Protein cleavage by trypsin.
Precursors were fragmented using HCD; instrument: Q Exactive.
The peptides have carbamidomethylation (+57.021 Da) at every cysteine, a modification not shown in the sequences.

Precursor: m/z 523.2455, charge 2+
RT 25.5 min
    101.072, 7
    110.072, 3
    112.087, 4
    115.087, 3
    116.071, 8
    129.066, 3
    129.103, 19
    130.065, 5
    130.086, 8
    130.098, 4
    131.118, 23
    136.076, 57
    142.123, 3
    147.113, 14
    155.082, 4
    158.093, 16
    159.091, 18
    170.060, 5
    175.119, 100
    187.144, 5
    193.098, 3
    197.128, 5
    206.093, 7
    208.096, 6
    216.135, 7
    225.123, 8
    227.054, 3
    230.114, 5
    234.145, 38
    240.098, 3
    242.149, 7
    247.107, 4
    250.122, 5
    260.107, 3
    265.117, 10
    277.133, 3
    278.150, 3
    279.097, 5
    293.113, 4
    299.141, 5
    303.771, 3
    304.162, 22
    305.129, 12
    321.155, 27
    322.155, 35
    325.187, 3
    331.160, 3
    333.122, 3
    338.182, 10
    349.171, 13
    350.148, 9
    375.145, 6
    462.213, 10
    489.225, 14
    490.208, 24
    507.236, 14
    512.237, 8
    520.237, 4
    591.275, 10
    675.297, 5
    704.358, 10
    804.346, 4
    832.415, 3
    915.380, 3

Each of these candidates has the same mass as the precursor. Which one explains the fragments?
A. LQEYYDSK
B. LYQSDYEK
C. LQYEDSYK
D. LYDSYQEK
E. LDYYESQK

Best fit: A
The b and y ion matches total 7 for A, 1 for B, 4 for C, 1 for D and 1 for E.

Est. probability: 0.99
Peak identities:
101.072 → imm Q
129.103 → y1-H2O
130.086 → y1-NH3
136.076 → imm Y
147.113 → y1
216.135 → y2-H2O
225.123 → b2-NH3
234.145 → y2
242.149 → b2
331.160 → y3-H2O
349.171 → y3
512.237 → y4
675.297 → y5
804.346 → y6
915.380 → y7-NH3